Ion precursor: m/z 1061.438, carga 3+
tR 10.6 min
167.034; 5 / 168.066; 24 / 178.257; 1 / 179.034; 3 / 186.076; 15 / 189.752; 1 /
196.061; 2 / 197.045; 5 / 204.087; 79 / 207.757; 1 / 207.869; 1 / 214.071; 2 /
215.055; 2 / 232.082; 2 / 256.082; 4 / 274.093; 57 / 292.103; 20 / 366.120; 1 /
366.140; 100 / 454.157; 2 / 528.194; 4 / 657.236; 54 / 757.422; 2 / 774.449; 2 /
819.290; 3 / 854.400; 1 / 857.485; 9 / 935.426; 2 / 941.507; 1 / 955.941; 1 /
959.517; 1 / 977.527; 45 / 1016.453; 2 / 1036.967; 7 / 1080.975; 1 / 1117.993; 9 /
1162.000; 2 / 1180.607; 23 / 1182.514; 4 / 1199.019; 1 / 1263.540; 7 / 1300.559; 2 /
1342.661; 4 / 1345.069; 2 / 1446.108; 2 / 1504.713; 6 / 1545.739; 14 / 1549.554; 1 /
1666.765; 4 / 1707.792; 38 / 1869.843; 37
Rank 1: unidentified
Neutral mass: 3181.292 Da

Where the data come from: This sample is of Homo sapiens origin. The peptides come from proteins digested with trypsin. Instrument used: Orbitrap Fusion Lumos. Fragmentation used: HCD.